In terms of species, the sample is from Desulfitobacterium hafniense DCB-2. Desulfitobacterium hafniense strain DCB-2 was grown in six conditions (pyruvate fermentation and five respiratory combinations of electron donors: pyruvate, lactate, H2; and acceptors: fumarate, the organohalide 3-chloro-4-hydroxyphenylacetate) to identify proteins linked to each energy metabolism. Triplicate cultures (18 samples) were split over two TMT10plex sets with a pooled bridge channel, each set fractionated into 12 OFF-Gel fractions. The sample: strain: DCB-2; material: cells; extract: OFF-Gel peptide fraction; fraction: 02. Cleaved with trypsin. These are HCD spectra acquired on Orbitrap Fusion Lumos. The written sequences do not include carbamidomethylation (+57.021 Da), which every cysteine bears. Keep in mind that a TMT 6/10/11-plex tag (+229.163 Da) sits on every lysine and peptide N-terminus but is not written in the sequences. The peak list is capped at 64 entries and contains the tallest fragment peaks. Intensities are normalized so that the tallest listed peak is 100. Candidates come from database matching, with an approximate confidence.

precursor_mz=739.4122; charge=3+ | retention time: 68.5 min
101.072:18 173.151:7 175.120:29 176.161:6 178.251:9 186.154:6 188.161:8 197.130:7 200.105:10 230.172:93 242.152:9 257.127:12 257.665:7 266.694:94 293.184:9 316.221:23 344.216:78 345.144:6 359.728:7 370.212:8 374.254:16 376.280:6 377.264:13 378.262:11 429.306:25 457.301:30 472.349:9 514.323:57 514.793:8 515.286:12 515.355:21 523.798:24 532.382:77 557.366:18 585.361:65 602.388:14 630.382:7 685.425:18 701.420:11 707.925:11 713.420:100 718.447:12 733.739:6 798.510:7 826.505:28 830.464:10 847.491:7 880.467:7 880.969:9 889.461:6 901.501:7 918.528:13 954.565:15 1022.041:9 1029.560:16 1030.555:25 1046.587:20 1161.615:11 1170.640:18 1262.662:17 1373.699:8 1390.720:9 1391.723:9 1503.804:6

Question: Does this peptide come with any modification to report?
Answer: None to report.

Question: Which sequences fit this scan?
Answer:
* NIGAQLQTDQAEADKR, probability 99%

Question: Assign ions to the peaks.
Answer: 175.120 y(1); 532.382 y(2); 266.694 y(2)²⁺; 718.447 y(4); 359.728 y(4)²⁺; 847.491 y(5); 918.528 y(6); 1046.587 y(7); 523.798 y(7)²⁺; 1161.615 y(8); 1262.662 y(9); 1390.720 y(10); 1503.804 y(11); 880.467 y(14)²⁺; 344.216 b(1); 457.301 b(2); 514.323 b(3); 585.361 b(4); 713.420 b(5); 826.505 b(6); 954.565 b(7); 1170.640 b(9); 515.355 y(2)-NH3; 630.382 y(3)-NH3; 701.420 y(4)-NH3; 830.464 y(5)-NH3; 901.501 y(6)-NH3; 1029.560 y(7)-NH3; 514.793 y(7)-H2O²⁺; 515.286 y(7)-NH3²⁺; 1373.699 y(10)-NH3; 316.221 a(1); 429.306 a(2); 557.366 a(4); 685.425 a(5); 798.510 a(6); 733.739 parent-NH3³⁺; 200.105 internal AQ; 242.152 internal QL; 257.127 internal GAQ; 345.144 internal QTD; 370.212 internal QLQ; 101.072 immonium Q; 230.172 intact tag; 880.969 y(14)²⁺ M+1; 1391.723 y(10) M+1

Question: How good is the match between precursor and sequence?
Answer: Error +8.3 ppm vs. calculated m/z 739.4060.

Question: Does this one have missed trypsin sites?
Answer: The missed-cleavage count is 1, with no cut after K15.

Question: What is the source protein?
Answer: Flotillin-like protein FloA (floA, B8FYJ9), residues 232 to 247.

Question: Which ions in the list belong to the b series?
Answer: b1, b2, b3, b4, b5, b6, b7 and b9.